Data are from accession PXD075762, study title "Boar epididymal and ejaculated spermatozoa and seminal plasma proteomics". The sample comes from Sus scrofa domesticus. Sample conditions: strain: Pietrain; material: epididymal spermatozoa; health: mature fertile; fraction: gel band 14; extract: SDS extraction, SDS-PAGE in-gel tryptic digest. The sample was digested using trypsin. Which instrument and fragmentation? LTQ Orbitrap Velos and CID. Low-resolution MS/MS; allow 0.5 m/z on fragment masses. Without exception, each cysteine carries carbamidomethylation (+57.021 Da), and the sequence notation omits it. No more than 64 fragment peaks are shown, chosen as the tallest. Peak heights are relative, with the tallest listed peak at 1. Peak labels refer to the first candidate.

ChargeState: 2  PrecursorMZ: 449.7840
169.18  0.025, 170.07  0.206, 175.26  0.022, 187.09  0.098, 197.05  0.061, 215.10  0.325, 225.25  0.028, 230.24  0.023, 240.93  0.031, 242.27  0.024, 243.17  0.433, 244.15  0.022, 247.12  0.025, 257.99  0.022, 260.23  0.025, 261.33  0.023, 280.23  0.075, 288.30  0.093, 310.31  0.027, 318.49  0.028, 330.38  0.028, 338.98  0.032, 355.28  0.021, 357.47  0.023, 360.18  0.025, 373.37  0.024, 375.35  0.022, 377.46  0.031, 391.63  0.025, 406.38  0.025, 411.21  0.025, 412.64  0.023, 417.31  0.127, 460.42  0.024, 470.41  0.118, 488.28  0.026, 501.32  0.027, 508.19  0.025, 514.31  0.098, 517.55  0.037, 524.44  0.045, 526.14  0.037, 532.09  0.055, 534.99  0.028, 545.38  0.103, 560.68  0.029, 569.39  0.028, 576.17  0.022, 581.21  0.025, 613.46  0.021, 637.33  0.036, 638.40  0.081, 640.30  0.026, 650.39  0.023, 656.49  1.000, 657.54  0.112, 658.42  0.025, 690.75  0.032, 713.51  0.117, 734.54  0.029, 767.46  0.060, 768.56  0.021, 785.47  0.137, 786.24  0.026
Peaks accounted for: {"215.10": "a2", "243.17": "b2", "260.23": "y2", "355.28": "y3-18", "373.37": "y3", "411.21": "b4-18", "470.41": "y4", "569.39": "y5", "638.40": "y6-18", "656.49": "y6", "657.54": "y6 M+1", "734.54": "b7-18", "767.46": "y7-18", "785.47": "y7"}
Top candidate: IESVPLLK
Confidence: very high
Modifications: none | Molecular formula: C42H75N9O12 | Precursor error: -0.1 ppm | Explained intensity: 54% | Observed mass: 897.553 Da | Order taken from the database: L7-K8